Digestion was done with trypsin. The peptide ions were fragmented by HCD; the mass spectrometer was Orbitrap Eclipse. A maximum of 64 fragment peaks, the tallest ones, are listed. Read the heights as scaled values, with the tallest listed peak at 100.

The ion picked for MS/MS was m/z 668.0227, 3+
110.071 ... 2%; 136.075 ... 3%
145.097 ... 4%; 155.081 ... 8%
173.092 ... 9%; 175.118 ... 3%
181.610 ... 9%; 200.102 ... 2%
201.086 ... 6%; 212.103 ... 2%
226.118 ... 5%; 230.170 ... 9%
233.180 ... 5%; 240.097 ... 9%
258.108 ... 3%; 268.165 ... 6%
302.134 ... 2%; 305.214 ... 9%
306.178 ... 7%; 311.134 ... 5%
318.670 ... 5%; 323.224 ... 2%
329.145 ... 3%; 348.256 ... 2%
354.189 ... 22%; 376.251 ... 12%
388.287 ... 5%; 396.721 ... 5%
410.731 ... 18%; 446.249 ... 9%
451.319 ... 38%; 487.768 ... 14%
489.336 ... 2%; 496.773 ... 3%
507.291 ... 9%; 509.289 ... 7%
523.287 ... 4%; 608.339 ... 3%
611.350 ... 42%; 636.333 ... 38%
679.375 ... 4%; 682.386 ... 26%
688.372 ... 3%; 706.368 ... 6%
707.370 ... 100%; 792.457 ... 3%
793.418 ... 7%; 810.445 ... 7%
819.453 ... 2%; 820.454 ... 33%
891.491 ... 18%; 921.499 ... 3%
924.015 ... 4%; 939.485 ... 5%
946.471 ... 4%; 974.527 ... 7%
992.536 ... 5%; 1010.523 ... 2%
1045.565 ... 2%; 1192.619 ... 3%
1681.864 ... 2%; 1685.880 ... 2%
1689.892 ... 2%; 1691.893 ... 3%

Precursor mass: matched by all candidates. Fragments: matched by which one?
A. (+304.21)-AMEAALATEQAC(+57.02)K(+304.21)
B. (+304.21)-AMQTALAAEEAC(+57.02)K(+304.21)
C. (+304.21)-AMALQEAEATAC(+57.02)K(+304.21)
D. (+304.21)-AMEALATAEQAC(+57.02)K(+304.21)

Final answer: D, (+304.21)-AMEALATAEQAC(+57.02)K(+304.21). Matched fragment ions of the b and y series: 12 for A, 6 for B, 6 for C and 15 for D.

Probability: 0.99
Labelled peaks: 145.097 -> internal-AT-CO; 155.081 -> internal-AT-H2O; 173.092 -> internal-AT; 200.102 -> internal-QA; 201.086 -> internal-EA; 240.097 -> internal-EQ-H2O; 258.108 -> internal-EQ; 302.134 -> internal-TAE; 305.214 -> tag ion; 306.178 -> y2^2+; 311.134 -> internal-AEQ-H2O; 329.145 -> internal-AEQ; 348.256 -> a1; 376.251 -> b1; 451.319 -> y1; 507.291 -> b2; 608.339 -> a3; 611.350 -> y2; 636.333 -> b3; 679.375 -> a4; 682.386 -> y3; 707.370 -> b4; 792.457 -> a5; 793.418 -> y4-NH3; 810.445 -> y4; 820.454 -> b5; 891.491 -> b6; 939.485 -> y5; 974.527 -> b7-H2O; 992.536 -> b7; 1010.523 -> y6; 1045.565 -> b8-H2O; 1192.619 -> b9